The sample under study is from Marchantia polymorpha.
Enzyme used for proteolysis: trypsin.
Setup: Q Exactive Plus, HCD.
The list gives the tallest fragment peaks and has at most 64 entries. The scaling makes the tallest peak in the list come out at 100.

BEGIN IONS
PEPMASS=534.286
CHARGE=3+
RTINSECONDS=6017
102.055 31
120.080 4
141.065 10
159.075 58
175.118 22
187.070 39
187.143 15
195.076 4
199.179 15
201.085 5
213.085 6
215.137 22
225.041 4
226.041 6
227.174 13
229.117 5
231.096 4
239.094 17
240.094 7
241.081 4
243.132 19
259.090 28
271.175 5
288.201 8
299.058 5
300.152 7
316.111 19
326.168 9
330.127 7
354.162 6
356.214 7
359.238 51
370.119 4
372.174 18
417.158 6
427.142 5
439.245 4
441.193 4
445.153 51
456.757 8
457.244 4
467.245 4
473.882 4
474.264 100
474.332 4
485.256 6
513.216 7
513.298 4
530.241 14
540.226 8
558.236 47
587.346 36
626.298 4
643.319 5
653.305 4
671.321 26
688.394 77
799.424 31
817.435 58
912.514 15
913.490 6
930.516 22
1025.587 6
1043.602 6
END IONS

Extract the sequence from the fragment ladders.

From precursor m/z 534.286 and charge 3+, the neutral mass comes to 1599.836 Da.

y ions in order from the C-terminus, measured from water plus a proton (19.018):
y1 175.118: +156.100 = R
y2 288.201: +113.083 = L/I
y3 359.238: +71.037 = A
y4 474.264: +115.026 = D
y5 587.346: +113.082 = L/I
y6 688.394: +101.048 = T
y7 817.435: +129.041 = E
y8 930.516: +113.081 = L/I
y9 1043.602: +113.086 = L/I
Intact peptide (MH+) less the final y ion: 557.24 = residues not identified by this step

Reading from the N-terminal end, the b series starts at a proton (1.007):
b(n) 187.070: +186.063 = a gap that fits W, or A + D, or E + G (order open)
b(n) 316.111: +129.041 = E
b(n) 445.153: +129.042 = E
b(n) 558.236: +113.083 = L/I
b(n) 671.321: +113.085 = L/I

Reading, N- to C-terminus: (186.063 Da)EELLLETLDALR (unresolved stretches are given as masses). L is written for L/I.

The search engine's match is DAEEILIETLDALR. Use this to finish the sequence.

The gap of 186.063 is DA, calculated 186.064.
The whole peptide comes to 1599.836 Da, against 1599.836 measured.

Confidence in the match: 99%
Peak annotations: {"imm E": 102.055, "a2": 159.075, "y1": 175.118, "b2": 187.070, "internal TL-28": 187.143, "internal IL-28": 199.179, "internal AE": 201.085, "internal ET-18": 213.085, "internal TL": 215.137, "internal IL": 227.174, "internal LD": 229.117, "internal ET": 231.096, "internal EE-18": 241.081, "internal EI": 243.132, "internal EE": 259.090, "y2-17": 271.175, "y2": 288.201, "internal LDA": 300.152, "b3": 316.111, "internal AEE": 330.127, "internal EEI-18": 354.162, "internal EIL": 356.214, "y3": 359.238, "internal EEI": 372.174, "a4": 417.158, "b4-18": 427.142, "b4": 445.153, "y8-18^2": 456.757, "y4": 474.264, "internal EEIL": 485.256, "y9-18^2": 513.298, "a5": 530.241, "b5-18": 540.226, "b5": 558.236, "y5": 587.346, "b6-18": 653.305, "b6": 671.321, "y6": 688.394, "y7-18": 799.424, "y7": 817.435, "y8-18": 912.514, "y8-17": 913.490, "y8": 930.516, "y9-18": 1025.587, "y9": 1043.602}